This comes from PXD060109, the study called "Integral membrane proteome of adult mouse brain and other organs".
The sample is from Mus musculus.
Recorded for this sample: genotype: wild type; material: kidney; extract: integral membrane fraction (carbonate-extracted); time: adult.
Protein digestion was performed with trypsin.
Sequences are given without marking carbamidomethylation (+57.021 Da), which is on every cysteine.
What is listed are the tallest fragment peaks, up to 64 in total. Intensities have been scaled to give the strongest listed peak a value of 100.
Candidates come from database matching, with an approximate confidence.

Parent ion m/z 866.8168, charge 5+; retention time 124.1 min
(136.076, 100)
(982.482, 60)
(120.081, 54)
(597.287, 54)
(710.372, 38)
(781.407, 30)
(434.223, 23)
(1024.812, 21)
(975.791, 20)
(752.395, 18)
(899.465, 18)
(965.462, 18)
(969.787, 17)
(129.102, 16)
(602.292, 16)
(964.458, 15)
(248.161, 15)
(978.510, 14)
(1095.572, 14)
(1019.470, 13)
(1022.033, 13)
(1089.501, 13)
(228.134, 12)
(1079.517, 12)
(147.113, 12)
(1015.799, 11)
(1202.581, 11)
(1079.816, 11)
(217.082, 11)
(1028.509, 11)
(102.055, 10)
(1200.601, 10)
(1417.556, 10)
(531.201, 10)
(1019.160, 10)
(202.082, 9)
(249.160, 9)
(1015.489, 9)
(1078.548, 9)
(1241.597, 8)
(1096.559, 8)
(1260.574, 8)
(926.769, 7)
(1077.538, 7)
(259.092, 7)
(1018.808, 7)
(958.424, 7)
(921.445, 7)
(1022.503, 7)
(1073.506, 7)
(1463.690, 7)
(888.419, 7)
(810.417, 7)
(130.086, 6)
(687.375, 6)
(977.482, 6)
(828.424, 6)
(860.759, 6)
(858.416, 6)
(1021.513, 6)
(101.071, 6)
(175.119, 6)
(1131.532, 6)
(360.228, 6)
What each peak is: 147.113 -> y1 +K | 248.161 -> y2 +T | 434.223 -> y4 +GE | 597.287 -> y5 +Y | 710.372 -> y6 +I | 781.407 -> y7 +A | 982.482 -> y9 +NS | 1095.572 -> y10 +I | 259.092 -> b2 +EE | 975.791 -> b26 3+ | 1024.812 -> b27 3+ +F | 129.102 -> y1-H2O | 130.086 -> y1-NH3 | 965.462 -> y9-NH3 | 1078.548 -> y10-NH3 | 102.055 -> a1 | 202.082 -> int(NS) | 217.082 -> int(SE) | 228.134 -> int(NL) | 101.071 -> immonium Q | 120.081 -> immonium F | 136.076 -> immonium Y
Candidate sequences:
- EEQDNEANKTEEPSKGEKPVIENLSEFYINSAIYGETK [fairly high]
Chemical formula: C187H289N47O71 | Precursor error: +0.6 ppm | Intensity explained: 58% | Bonds covered: 11 of 37 | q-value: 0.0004 | Neutral mass: 4329.048 Da